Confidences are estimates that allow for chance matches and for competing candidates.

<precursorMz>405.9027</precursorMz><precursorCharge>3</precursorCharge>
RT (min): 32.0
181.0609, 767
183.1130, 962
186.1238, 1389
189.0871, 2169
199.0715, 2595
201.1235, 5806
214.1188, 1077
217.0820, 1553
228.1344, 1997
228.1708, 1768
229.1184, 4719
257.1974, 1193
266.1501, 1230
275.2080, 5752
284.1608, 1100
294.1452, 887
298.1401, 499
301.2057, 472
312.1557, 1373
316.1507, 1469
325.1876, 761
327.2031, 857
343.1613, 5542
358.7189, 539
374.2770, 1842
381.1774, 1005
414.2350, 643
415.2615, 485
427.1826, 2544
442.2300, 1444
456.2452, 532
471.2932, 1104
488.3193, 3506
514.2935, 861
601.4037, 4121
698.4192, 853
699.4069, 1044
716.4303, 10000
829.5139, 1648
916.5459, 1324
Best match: AVESIDLNVKK 0.99
Modified residues: none | Theoretical neutral mass: 1214.6871 Da | Bonds covered: 7 of 10 | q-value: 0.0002 | Order not fixed by the main ion series: A1-E3
Fragment matches:
internal SI-H2O 183.1130
internal NV-CO 186.1238
internal ES-CO 189.0871
internal ES-H2O 199.0715
internal SI 201.1235
internal NV 214.1188
internal ES 217.0820
internal LN 228.1344
internal VK 228.1708
internal VE 229.1184
y2-H2O 257.1974
y2 275.2080
internal VES-H2O 298.1401
y5(2+) 301.2057
internal VES 316.1507
internal LNV 327.2031
internal DLN 343.1613
y6(2+) 358.7189
y3 374.2770
y7(2+) 415.2615
internal DLNV 442.2300
internal IDLN 456.2452
y4-NH3 471.2932
y4 488.3193
y9-H2O(2+) 514.2935
y5 601.4037
y6-H2O 698.4192
y6-NH3 699.4069
y6 716.4303
y7 829.5139
y8 916.5459

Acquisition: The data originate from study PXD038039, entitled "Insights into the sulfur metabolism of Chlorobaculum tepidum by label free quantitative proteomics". The sample analysed here came from Chlorobaculum tepidum TLS. Sample details: material: extracellular sulfur globules; time: 20 hours post incubation. Enzyme used for proteolysis: trypsin. These are HCD spectra.